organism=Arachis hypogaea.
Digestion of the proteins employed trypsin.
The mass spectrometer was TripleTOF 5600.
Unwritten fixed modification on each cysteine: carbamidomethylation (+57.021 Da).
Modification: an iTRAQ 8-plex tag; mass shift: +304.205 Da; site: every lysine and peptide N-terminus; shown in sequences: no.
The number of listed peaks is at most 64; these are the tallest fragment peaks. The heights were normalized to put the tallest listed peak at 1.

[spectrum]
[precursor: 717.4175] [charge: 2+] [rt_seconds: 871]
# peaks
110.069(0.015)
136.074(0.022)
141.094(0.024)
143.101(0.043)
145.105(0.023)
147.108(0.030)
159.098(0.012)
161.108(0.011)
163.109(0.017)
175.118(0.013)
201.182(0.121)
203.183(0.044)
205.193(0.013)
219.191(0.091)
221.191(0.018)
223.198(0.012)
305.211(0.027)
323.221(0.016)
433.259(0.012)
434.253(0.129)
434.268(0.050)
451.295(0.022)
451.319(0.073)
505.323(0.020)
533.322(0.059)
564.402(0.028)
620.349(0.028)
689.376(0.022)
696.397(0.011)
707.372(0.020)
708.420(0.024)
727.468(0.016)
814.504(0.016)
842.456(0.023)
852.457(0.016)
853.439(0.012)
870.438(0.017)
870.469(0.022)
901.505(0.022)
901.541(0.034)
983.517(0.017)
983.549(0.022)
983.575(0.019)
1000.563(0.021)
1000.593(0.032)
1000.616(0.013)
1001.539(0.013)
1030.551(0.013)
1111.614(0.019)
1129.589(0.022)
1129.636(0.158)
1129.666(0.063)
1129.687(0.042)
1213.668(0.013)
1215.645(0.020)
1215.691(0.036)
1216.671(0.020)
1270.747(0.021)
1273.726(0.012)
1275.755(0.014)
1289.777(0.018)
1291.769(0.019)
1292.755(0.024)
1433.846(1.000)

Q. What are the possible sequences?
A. EVSSYLK (prob. 99%)

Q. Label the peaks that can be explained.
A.
451.319  y1
564.402  y2
727.468  y3
814.504  y4
901.541  y5
1000.593  y6
434.253  b1
533.322  b2
620.349  b3
870.438  b5
983.549  b6
983.575  y6-NH3
689.376  b4-H2O
852.457  b5-H2O
505.323  a2
842.456  a5
708.420  precursor-H2O²⁺
1433.846  precursor
136.074  imm(Y)
305.211  cleaved tag